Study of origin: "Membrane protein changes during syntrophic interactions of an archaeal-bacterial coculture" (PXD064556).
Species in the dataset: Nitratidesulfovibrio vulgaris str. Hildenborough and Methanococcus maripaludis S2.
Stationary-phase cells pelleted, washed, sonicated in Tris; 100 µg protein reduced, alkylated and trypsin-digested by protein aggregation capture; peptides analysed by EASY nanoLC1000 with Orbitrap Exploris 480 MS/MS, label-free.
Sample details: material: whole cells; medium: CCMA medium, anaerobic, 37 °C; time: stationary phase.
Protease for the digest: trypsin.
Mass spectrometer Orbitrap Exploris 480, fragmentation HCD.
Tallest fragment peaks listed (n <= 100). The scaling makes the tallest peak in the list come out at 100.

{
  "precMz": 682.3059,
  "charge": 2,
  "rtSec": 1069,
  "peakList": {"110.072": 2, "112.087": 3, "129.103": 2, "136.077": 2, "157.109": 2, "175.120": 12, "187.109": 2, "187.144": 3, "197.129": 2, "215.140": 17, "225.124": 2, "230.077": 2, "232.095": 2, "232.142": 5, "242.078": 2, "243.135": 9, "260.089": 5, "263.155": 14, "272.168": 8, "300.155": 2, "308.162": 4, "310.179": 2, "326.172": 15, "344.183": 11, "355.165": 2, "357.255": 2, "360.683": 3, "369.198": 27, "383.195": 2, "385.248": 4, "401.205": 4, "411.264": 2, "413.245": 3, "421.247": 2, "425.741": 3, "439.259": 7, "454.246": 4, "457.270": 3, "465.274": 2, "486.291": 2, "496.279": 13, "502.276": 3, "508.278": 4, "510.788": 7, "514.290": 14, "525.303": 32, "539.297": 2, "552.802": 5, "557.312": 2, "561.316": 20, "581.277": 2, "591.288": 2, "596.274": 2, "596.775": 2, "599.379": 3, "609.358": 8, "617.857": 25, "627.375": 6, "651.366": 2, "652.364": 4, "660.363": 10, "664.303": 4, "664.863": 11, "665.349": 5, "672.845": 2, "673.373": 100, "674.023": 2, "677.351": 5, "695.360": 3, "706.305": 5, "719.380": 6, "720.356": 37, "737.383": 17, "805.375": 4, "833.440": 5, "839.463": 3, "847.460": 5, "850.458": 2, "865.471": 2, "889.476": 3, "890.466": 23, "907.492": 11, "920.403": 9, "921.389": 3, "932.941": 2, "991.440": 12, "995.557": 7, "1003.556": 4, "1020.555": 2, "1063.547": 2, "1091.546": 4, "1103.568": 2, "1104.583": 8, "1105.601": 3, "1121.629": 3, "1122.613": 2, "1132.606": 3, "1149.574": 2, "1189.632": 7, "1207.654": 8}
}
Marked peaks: {"R-NH3 immonium": 112.087, "y1-H2O": 157.109, "y1": 175.120, "a3": 232.095, "b3-H2O": 242.078, "b3": 260.089, "b4-H2O": 355.165, "y11^2": 596.274, "y11^2 M+1": 596.775, "y6": 706.305, "y7": 805.375, "y8": 920.403, "y9": 991.440}
Candidate: DGSLADVDEDTAR
Confidence: probable
Mods: none
Formula: C53H86N16O26
Theoretical neutral mass: 1362.5899 Da
Bonds covered: 7 of 12
Protein match: HD domain protein (DVU_2551, Q728Q2)
Neutral mass: 1362.597 Da
Residues whose order the peaks leave open: D1-G2, D8-A12
Further peaks fit a co-eluting peptide: EITIGIPDRHGR, 2+, precursor 682.38. Ions: y2 232.142, b2 243.135, b3 344.183, b4 457.270, b5 514.290, y4 525.303, b6 627.375, y6 737.383, y8 907.492, b9 995.557, y10 1121.629, b11 1189.632